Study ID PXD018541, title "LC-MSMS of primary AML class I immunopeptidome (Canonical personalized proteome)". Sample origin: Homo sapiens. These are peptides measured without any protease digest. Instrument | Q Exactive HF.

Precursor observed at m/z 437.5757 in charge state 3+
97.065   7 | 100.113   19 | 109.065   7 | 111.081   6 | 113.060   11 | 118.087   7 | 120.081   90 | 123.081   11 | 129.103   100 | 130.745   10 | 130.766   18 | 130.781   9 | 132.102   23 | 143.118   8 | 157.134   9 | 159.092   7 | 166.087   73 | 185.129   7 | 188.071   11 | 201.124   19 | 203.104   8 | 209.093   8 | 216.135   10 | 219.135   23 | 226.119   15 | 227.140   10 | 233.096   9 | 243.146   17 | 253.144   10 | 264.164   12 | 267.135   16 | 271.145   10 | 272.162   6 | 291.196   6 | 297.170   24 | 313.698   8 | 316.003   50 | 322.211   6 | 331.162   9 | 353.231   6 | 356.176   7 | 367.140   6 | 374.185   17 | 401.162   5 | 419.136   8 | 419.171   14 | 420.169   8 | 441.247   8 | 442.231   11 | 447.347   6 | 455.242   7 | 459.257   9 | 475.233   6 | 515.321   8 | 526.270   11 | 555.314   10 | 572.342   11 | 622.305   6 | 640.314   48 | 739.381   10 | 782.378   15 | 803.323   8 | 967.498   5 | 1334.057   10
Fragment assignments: 166.087 = y1, 267.135 = y2, 526.270 = y4, 640.314 = y5, 739.381 = y6, 967.498 = y8, 216.135 = b2, 459.257 = b4, 572.342 = b5, 622.305 = y5-H2O, 441.247 = b4-H2O, 442.231 = b4-NH3, 555.314 = b5-NH3, 331.162 = int(SKD), 374.185 = int(NKM), 475.233 = int(NKMT), 120.081 = immonium F
Hits:
  KSKDIVNKMTF - 0.99
PTMs: none | Molecular formula: C58H99N15O17S | Calculated mass: 1309.7064 Da | Matched intensity: 36% | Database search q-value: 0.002 | Protein's organism: Homo sapiens | Order not fixed by the main ion series: K1-S2, K8-M9